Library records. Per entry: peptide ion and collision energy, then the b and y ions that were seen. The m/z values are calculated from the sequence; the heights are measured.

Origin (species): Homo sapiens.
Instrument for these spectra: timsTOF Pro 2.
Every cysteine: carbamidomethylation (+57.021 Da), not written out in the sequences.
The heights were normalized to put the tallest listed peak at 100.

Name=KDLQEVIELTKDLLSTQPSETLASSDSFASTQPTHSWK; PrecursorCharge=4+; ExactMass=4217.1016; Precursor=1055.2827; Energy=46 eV
|| Peak || mz || Height [%] || label ||
|| 1 || 333.192 || 5.5 || y2 ||
|| 2 || 420.224 || 31.9 || y3 ||
|| 3 || 485.272 || 51.5 || b4 ||
|| 4 || 571.783 || 77.9 || y10^2+ ||
|| 5 || 614.314 || 28.2 || b5 ||
|| 6 || 658.331 || 57.0 || y5 ||
|| 7 || 688.833 || 37.4 || y12^2+ ||
|| 8 || 746.347 || 33.7 || y13^2+ ||
|| 9 || 755.383 || 31.9 || y6 ||
|| 10 || 763.427 || 48.5 || b13^2+ ||
|| 11 || 819.969 || 45.4 || b14^2+ ||
|| 12 || 826.467 || 50.3 || b7 ||
|| 13 || 883.442 || 55.8 || y7 ||
|| 14 || 914.009 || 12.3 || b16^2+ ||
|| 15 || 955.509 || 17.8 || b8 ||
|| 16 || 978.038 || 52.8 || b17^2+ ||
|| 17 || 984.490 || 73.0 || y8 ||
|| 18 || 1068.594 || 87.1 || b9 ||
|| 19 || 1071.522 || 48.5 || y9 ||
|| 20 || 1132.527 || 100.0 || y21^2+ ||
|| 21 || 1134.602 || 14.1 || b20^2+ ||
|| 22 || 1142.559 || 79.7 || y10 ||
|| 23 || 1169.641 || 57.7 || b10 ||
|| 24 || 1196.556 || 30.1 || y22^2+ ||
|| 25 || 1247.080 || 29.4 || y23^2+ ||
|| 26 || 1277.187 || 58.9 || b23^2+ ||
|| 27 || 1290.596 || 37.4 || y24^2+ ||
|| 28 || 1376.659 || 31.9 || y12 ||
|| 29 || 1403.680 || 50.9 || y26^2+ ||
|| 30 || 1421.732 || 61.3 || b26^2+ ||

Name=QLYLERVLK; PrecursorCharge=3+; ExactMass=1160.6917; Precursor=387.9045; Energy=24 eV
|| Peak || mz || Height [%] || label ||
|| 1 || 379.250 || 70.8 || y6^2+ ||
|| 2 || 460.782 || 90.3 || y7^2+ ||
|| 3 || 508.300 || 100.0 || b8^2+ ||
|| 4 || 515.366 || 83.5 || y4 ||
|| 5 || 517.324 || 92.2 || y8^2+ ||
|| 6 || 644.409 || 63.1 || y5 ||
|| 7 || 757.493 || 69.9 || y6 ||

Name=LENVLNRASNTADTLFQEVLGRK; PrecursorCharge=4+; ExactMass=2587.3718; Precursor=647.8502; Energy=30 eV
|| Peak || mz || Height [%] || label ||
|| 1 || 243.134 || 100.0 || b2 ||
|| 2 || 357.177 || 38.6 || b3 ||
|| 3 || 360.235 || 24.3 || y3 ||
|| 4 || 456.245 || 19.1 || b4 ||
|| 5 || 572.388 || 30.5 || y5 ||
|| 6 || 595.848 || 40.8 || y10^2+ ||
|| 7 || 699.852 || 30.5 || b13^2+ ||
|| 8 || 701.430 || 21.3 || y6 ||
|| 9 || 829.489 || 33.4 || y7 ||
|| 10 || 875.460 || 42.7 || y16^2+ ||
|| 11 || 910.510 || 18.4 || b8 ||
|| 12 || 976.557 || 44.5 || y8 ||
|| 13 || 1089.641 || 23.9 || y9 ||
|| 14 || 1305.716 || 21.7 || y11 ||

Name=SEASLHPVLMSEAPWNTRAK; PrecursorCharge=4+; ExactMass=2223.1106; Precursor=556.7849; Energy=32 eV
|| Peak || mz || Height [%] || label ||
|| 1 || 217.082 || 47.2 || b2 ||
|| 2 || 388.214 || 22.3 || y6^2+ ||
|| 3 || 436.741 || 75.7 || y7^2+ ||
|| 4 || 475.299 || 20.6 || y4 ||
|| 5 || 580.296 || 49.5 || y10^2+ ||
|| 6 || 589.342 || 38.9 || y5 ||
|| 7 || 702.359 || 32.6 || y12^2+ ||
|| 8 || 722.347 || 36.2 || b7 ||
|| 9 || 775.421 || 17.3 || y6 ||
|| 10 || 800.419 || 28.2 || y14^2+ ||
|| 11 || 872.474 || 100.0 || y7 ||
|| 12 || 875.417 || 22.6 || b16^2+ ||
|| 13 || 934.499 || 25.2 || b9 ||
|| 14 || 943.511 || 28.9 || y8 ||
|| 15 || 1065.540 || 21.6 || b10 ||
|| 16 || 1072.553 || 22.9 || y9 ||
|| 17 || 1152.572 || 18.6 || b11 ||
|| 18 || 1290.626 || 15.0 || y11 ||

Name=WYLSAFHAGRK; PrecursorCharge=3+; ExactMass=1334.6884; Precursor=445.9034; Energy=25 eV
|| Peak || mz || Height [%] || label ||
|| 1 || 431.272 || 61.8 || y4 ||
|| 2 || 437.238 || 93.1 || y8^2+ ||
|| 3 || 493.780 || 24.3 || y9^2+ ||
|| 4 || 568.331 || 44.4 || y5 ||
|| 5 || 575.312 || 100.0 || y10^2+ ||
|| 6 || 715.400 || 38.2 || y6 ||
|| 7 || 786.437 || 56.9 || y7 ||
|| 8 || 873.469 || 74.3 || y8 ||

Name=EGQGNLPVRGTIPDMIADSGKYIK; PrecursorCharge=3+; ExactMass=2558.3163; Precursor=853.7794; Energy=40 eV
|| Peak || mz || Height [%] || label ||
|| 1 || 315.130 || 62.1 || b3 ||
|| 2 || 486.194 || 51.7 || b5 ||
|| 3 || 555.289 || 84.8 || b11^2+ ||
|| 4 || 599.278 || 69.7 || b6 ||
|| 5 || 608.377 || 100.0 || y5 ||
|| 6 || 611.831 || 16.6 || b12^2+ ||
|| 7 || 669.342 || 81.4 || y12^2+ ||
|| 8 || 695.409 || 64.2 || y6 ||
|| 9 || 810.436 || 63.4 || y7 ||
|| 10 || 881.473 || 64.2 || y8 ||
|| 11 || 882.969 || 80.0 || y16^2+ ||
|| 12 || 981.030 || 56.5 || y18^2+ ||
|| 13 || 994.557 || 67.6 || y9 ||
|| 14 || 1004.991 || 58.6 || b20^2+ ||
|| 15 || 1037.572 || 49.0 || y19^2+ ||
|| 16 || 1094.593 || 36.5 || y20^2+ ||
|| 17 || 1109.570 || 74.5 || b11 ||
|| 18 || 1123.104 || 35.2 || y21^2+ ||
|| 19 || 1222.654 || 46.2 || b12 ||
|| 20 || 1337.677 || 46.9 || y12 ||
|| 21 || 1450.761 || 40.0 || y13 ||
|| 22 || 1565.774 || 49.0 || b15 ||

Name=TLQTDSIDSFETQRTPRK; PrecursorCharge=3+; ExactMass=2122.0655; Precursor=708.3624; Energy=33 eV
|| Peak || mz || Height [%] || label ||
|| 1 || 215.139 || 42.7 || b2 ||
|| 2 || 343.198 || 28.1 || b3 ||
|| 3 || 444.245 || 43.4 || b4 ||
|| 4 || 508.286 || 34.3 || y8^2+ ||
|| 5 || 559.272 || 25.2 || b5 ||
|| 6 || 581.820 || 38.3 || y9^2+ ||
|| 7 || 625.336 || 58.7 || y10^2+ ||
|| 8 || 682.849 || 52.9 || y11^2+ ||
|| 9 || 739.392 || 45.6 || y12^2+ ||
|| 10 || 782.908 || 69.0 || y13^2+ ||
|| 11 || 840.421 || 51.8 || y14^2+ ||
|| 12 || 890.945 || 63.1 || y15^2+ ||
|| 13 || 954.974 || 100.0 || y16^2+ ||
|| 14 || 1011.516 || 27.0 || y17^2+ ||
|| 15 || 1249.665 || 35.4 || y10 ||

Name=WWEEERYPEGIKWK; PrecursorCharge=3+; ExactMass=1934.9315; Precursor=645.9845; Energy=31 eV
|| Peak || mz || Height [%] || label ||
|| 1 || 333.192 || 31.6 || y2 ||
|| 2 || 373.166 || 20.0 || b2 ||
|| 3 || 380.721 || 30.8 || y6^2+ ||
|| 4 || 429.248 || 24.0 || y7^2+ ||
|| 5 || 461.287 || 16.6 || y3 ||
|| 6 || 540.233 || 21.4 || b7^2+ ||
|| 7 || 588.830 || 20.6 || y9^2+ ||
|| 8 || 631.251 || 11.5 || b4 ||
|| 9 || 631.393 || 22.5 || y5 ||
|| 10 || 653.280 || 35.9 || b9^2+ ||
|| 11 || 653.351 || 37.4 || y10^2+ ||
|| 12 || 717.872 || 48.2 || y11^2+ ||
|| 13 || 760.435 || 21.0 || y6 ||
|| 14 || 782.394 || 100.0 || y12^2+ ||
|| 15 || 802.381 || 36.9 || b12^2+ ||
|| 16 || 857.488 || 21.4 || y7 ||
|| 17 || 875.433 || 48.8 || y13^2+ ||
|| 18 || 895.420 || 57.8 || b13^2+ ||
|| 19 || 916.395 || 12.3 || b6 ||
|| 20 || 1020.551 || 17.8 || y8 ||
|| 21 || 1079.458 || 4.2 || b7 ||

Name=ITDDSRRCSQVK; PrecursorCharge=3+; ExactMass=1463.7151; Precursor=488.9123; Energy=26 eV
|| Peak || mz || Height [%] || label ||
|| 1 || 330.166 || 77.0 || b3 ||
|| 2 || 422.717 || 86.5 || b7^2+ ||
|| 3 || 461.272 || 46.8 || y4 ||
|| 4 || 510.772 || 73.8 || y8^2+ ||
|| 5 || 568.285 || 42.1 || y9^2+ ||
|| 6 || 610.278 || 73.8 || b10^2+ ||
|| 7 || 625.799 || 99.2 || y10^2+ ||
|| 8 || 659.812 || 71.4 || b11^2+ ||
|| 9 || 676.323 || 100.0 || y11^2+ ||
|| 10 || 688.326 || 65.9 || b6 ||